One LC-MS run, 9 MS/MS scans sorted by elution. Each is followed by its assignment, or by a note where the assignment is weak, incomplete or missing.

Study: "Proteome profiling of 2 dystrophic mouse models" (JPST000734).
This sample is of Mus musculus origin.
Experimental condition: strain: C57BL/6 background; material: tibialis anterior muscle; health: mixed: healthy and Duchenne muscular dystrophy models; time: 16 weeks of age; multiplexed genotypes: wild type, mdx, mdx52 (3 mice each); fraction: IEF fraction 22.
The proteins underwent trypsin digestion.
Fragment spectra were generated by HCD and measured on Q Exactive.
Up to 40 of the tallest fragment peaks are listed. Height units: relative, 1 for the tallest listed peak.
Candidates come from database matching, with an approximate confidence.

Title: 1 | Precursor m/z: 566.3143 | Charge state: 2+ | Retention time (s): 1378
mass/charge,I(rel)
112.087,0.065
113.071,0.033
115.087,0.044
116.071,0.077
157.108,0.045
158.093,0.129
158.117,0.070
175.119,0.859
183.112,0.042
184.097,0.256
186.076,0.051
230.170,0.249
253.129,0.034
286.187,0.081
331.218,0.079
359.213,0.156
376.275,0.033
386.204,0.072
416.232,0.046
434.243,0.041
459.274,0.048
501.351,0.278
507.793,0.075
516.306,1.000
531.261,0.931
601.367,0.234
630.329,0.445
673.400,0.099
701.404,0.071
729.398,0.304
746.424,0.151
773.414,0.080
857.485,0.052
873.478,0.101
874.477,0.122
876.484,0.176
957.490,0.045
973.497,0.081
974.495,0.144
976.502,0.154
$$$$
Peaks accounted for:
- immonium R-NH3, 112.087
- y1-H2O+, 157.108
- y1-NH3+, 158.093
- y1+, 175.119
- whole tag, 230.170
- a1+, 331.218
- b1+, 359.213
- y2-NH3+, 386.204
- b2+, 416.232
- b3+, 531.261
- y4+, 601.367
- b4+, 630.329
- a5+, 701.404
- b5+, 729.398
- y6+, 773.414
Assignment: (tmt)-EGDVVK(succ)R (0.90)
Formula: C45[13C]4H83N12[15N]O17; Mass error: +0.5 ppm; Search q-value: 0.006; Protein match: ATP synthase F(1) complex subunit alpha, mitochondrial (Atp5f1a, Q03265); Neutral mass: 1130.614 Da

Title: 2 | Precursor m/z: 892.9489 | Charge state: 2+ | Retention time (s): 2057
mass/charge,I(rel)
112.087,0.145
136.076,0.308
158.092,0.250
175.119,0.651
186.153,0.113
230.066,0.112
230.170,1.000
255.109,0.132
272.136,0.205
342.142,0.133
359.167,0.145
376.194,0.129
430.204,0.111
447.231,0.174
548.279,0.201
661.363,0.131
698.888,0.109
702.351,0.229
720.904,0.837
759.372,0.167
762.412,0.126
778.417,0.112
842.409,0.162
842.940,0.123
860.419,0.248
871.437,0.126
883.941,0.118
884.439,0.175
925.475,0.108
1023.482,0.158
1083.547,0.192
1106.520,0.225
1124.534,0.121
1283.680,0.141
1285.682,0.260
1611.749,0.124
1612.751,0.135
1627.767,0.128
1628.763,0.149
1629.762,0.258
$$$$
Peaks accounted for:
- immonium R-NH3, 112.087
- immonium Y, 136.076
- y1-NH3+, 158.092
- y1+, 175.119
- whole tag, 230.170
- y2-NH3+, 272.136
- y3-NH3+, 359.167
- y3+, 376.194
- y4-NH3+, 430.204
- y4+, 447.231
- y5+, 548.279
- y6+, 661.363
- b3+, 702.351
- b4+, 759.372
- y7+, 762.412
- b5-H2O+, 842.409
- b5+, 860.419
- precursor-H2O++, 883.941
- precursor-NH3++, 884.439
- y8+, 925.475
- b6+, 1023.482
- y10+, 1083.547
- b7-H2O+, 1106.520
- b7+, 1124.534
Assignment: (tmt)-EDK(succ)GTYTITASNR (0.90)
Formula: C72[13C]4H122N19[15N]O29; Mass error: +2.3 ppm; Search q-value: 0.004; Protein match: Titin (Ttn, A2ASS6); Neutral mass: 1783.883 Da

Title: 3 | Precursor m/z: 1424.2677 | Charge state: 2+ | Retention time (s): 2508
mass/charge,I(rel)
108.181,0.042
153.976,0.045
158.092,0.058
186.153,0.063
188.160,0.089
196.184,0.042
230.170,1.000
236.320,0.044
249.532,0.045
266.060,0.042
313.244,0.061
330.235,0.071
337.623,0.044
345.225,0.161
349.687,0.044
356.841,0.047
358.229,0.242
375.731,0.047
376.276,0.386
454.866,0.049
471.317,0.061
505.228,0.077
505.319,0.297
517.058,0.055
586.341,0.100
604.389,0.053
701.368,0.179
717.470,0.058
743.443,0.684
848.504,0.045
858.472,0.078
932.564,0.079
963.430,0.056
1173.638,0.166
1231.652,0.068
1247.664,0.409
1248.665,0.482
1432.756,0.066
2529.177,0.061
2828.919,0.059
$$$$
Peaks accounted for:
- whole tag, 230.170
- a1+, 330.235
- b1+, 358.229
- y1+, 376.276
- b2+, 471.317
- y2+, 505.319
- b3+, 586.341
- y3+, 604.389
- b4+, 701.368
- y4+, 717.470
- y6+, 932.564
Assignment: (tmt)-QLDDK(tmt)DEEINQQSQLVEK(tmt) with an M+1 precursor (0.40); (tmt)-QLDDK(tmt)DEEIN(deam)QQSQLVEK(tmt) (0.20); (tmt)-QLDDK(tmt)DEEINQQ(deam)SQLVEK(tmt) (0.20); (tmt)-QLDDK(tmt)DEEINQ(deam)QSQLVEK(tmt) (0.15)
Deamidation and a 13C precursor both add about 1 Da.
Protein match: Kinesin-1 heavy chain (Kif5b, Q61768); Neutral mass: 2846.521 Da (M+1 peak)

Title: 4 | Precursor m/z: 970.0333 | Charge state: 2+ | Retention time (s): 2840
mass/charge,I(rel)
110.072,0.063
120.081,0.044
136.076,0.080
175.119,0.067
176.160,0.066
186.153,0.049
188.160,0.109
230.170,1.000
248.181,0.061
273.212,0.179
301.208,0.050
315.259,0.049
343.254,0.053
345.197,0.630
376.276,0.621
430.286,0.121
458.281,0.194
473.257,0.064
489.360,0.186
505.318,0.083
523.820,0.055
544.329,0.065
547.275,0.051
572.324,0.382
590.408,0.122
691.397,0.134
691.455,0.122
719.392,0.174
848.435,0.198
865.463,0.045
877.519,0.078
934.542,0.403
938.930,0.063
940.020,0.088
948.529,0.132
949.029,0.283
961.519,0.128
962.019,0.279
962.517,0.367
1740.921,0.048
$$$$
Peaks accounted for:
- immonium F, 120.081
- whole tag, 230.170
- b1+, 345.197
- y1+, 376.276
- a2+, 430.286
- b2+, 458.281
- y2+, 489.360
- a3+, 544.329
- b3+, 572.324
- y3+, 590.408
- a4+, 691.397
- y4+, 691.455
- b4+, 719.392
- b5+, 848.435
- y6+, 877.519
- y7+, 934.542
Assignment: (tmt)-DLNFERGGETTLK(tmt) with an M+1 precursor (0.90)
Formula: C79[13C]8H142N20[15N]2O27; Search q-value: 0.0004; Protein match: Protein NDRG2 (Ndrg2, Q9QYG0); Neutral mass: 1938.052 Da (M+1 peak)

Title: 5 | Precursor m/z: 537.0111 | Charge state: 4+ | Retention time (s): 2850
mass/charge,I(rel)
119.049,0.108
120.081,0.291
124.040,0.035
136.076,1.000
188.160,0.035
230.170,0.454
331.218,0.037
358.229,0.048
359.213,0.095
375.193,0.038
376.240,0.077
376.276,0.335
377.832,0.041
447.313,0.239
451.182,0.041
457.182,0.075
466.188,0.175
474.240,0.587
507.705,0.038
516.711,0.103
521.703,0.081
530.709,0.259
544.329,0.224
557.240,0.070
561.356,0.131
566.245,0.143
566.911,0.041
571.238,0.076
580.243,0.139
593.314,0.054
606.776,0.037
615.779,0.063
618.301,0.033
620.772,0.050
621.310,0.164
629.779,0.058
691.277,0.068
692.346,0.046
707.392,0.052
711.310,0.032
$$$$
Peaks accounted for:
- immonium F, 120.081
- immonium Y, 136.076
- whole tag, 230.170
- a1+, 331.218
- b1+, 359.213
- y1+, 376.276
- y2+, 447.313
- b2+, 474.240
- y3-NH3+, 544.329
- y3+, 561.356
- a3+, 593.314
- y8-NH3++, 618.301
- b3+, 621.310
- b4+, 692.346
- y4-NH3+, 707.392
Assignment: (tmt)-EDFASNEVVYYNAK(tmt) with a calcium ion in place of two protons (+37.947 Da); the site is not settled (0.90)
Protein match: Voltage-dependent calcium channel subunit alpha-2/delta-1 (Cacna2d1, O08532); Neutral mass: 2144.015 Da

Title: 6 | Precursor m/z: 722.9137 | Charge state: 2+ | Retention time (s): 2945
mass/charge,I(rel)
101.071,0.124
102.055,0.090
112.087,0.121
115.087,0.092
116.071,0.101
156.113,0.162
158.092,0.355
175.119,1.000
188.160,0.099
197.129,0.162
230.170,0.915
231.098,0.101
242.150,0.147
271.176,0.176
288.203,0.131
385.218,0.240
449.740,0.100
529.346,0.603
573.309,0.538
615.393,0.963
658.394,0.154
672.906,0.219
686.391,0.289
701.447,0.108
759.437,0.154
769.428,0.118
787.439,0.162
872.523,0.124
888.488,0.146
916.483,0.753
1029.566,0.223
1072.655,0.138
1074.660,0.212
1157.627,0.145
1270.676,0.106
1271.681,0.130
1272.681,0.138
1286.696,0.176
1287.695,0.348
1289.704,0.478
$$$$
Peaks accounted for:
- immonium Q, 101.071
- immonium E, 102.055
- immonium R-NH3, 112.087
- y1-NH3+, 158.092
- y1+, 175.119
- whole tag, 230.170
- TE internal, 231.098
- LQ internal, 242.150
- y2-NH3+, 271.176
- y2+, 288.203
- b4-H2O++, 385.218
- b5-H2O++, 449.740
- y4+, 529.346
- b2+, 573.309
- y5+, 658.394
- b3+, 686.391
- y6+, 759.437
- b4-H2O+, 769.428
- b4+, 787.439
- y7+, 872.523
- a5+, 888.488
- b5+, 916.483
- b6+, 1029.566
- b7+, 1157.627
Assignment: (tmt)-DK(succ)LTELQLR (0.90)
Formula: C60[13C]4H110N15[15N]O21; Mass error: -0.5 ppm; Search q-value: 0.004; Protein match: Transmembrane emp24 domain-containing protein 4 (Tmed4, Q8R1V4); Neutral mass: 1443.813 Da

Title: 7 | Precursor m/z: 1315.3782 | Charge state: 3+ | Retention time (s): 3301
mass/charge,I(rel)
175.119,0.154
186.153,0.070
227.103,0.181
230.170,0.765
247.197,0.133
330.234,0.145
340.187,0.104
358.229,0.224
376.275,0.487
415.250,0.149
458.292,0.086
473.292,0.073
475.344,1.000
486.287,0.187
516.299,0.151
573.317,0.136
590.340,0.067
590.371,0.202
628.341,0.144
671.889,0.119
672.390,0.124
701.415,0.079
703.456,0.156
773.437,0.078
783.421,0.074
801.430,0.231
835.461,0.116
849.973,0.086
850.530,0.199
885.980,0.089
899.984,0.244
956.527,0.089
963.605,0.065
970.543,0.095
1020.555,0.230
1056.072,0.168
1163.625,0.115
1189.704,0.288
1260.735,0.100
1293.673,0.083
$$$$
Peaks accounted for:
- PE internal, 227.103
- whole tag, 230.170
- a1+, 330.234
- PEI internal, 340.187
- b1+, 358.229
- y1+, 376.275
- b2+, 415.250
- a3+, 458.292
- y2+, 475.344
- b3+, 486.287
- b4+, 573.317
- y3+, 590.371
- b8++, 671.889
- b8++ isotope, 672.390
- y4+, 703.456
- a5+, 773.437
- b5-H2O+, 783.421
- b5+, 801.430
- b11++, 835.461
- y5+, 850.530
- b12++, 899.984
- b13++, 956.527
- y6+, 963.605
- b14++, 1020.555
- b15++, 1056.072
- y8+, 1189.704
- y9+, 1260.735
Assignment: (tmt)-QGASK(succ)PSK(tmt)PTEEIQAVDTQEAPEIFLDVK(tmt) with an M+1 precursor (0.90)
Formula: C166[13C]12H287N38[15N]3O58; Protein match: Titin (Ttn, A2ASS6); Neutral mass: 3943.113 Da (M+1 peak)

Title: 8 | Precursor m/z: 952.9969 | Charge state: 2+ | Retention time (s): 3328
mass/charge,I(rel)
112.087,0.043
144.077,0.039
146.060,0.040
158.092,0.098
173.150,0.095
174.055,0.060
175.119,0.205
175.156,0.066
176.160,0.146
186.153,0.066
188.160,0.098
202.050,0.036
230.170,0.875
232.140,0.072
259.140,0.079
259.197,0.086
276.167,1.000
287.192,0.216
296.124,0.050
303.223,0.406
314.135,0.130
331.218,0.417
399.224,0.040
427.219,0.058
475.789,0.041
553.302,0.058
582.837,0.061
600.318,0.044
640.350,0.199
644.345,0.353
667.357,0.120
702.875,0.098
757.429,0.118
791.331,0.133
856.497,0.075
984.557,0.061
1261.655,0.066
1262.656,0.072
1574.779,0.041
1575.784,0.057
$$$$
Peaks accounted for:
- immonium R-NH3, 112.087
- y1-NH3+, 158.092
- y1+, 175.119
- whole tag, 230.170
- y2-NH3+, 259.140
- y2+, 276.167
- PTD-H2O internal, 296.124
- a1+, 303.223
- PTD internal, 314.135
- b1+, 331.218
- PTDL internal, 427.219
- b4+, 644.345
- b5+, 757.429
- y6-NH3+, 791.331
- b6+, 856.497
- b7+, 984.557
- y10+, 1261.655
- y10+ isotope, 1262.656
- y13+, 1574.779
- y13+ isotope, 1575.784
Assignment: (tmt)-TPTDLVQLW(diox)QADTR (0.85); other (0.15)
Formula: C80[13C]4H134N21[15N]O28; Mass error: -2.6 ppm; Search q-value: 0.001; Protein match: Ankyrin repeat domain-containing protein 2 (Ankrd2, Q9WV06); Neutral mass: 1903.979 Da

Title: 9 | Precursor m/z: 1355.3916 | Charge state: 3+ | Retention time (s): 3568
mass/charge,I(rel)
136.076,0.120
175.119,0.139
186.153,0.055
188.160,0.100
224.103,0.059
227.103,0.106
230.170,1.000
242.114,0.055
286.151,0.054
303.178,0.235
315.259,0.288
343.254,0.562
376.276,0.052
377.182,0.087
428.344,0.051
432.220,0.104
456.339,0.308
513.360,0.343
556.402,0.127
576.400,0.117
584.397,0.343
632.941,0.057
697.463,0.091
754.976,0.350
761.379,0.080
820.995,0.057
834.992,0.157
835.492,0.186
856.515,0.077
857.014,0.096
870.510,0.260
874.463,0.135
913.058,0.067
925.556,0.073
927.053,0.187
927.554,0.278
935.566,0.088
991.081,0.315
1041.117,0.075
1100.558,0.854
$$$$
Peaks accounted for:
- immonium Y, 136.076
- y1+, 175.119
- PSG-H2O internal, 224.103
- PE internal, 227.103
- whole tag, 230.170
- PSG internal, 242.114
- y2-NH3+, 286.151
- y2+, 303.178
- a1+, 315.259
- b1+, 343.254
- a2+, 428.344
- y3+, 432.220
- b2+, 456.339
- b3+, 513.360
- a4+, 556.402
- b7++, 576.400
- b4+, 584.397
- b8++, 632.941
- b9++, 697.463
- b10++, 754.976
- y6+, 761.379
- b11++, 834.992
- b11++ isotope, 835.492
- b12++, 870.510
- y7+, 874.463
- PLK(tmt)LED internal, 925.556
- b13++, 927.053
- b13++ isotope, 927.554
- b14++, 991.081
- y9+, 1100.558
Assignment: (tmt)-LLGAPLK(tmt)LEDC(cam)ALQVSPSGYYLDPELSLEEQR with an M+2 precursor (0.99)
Formula: C176[13C]8H295N41[15N]2O57S; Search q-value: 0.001; Protein match: FH1/FH2 domain-containing protein 1 (Fhod1, Q6P9Q4); Neutral mass: 4063.153 Da (M+2 peak)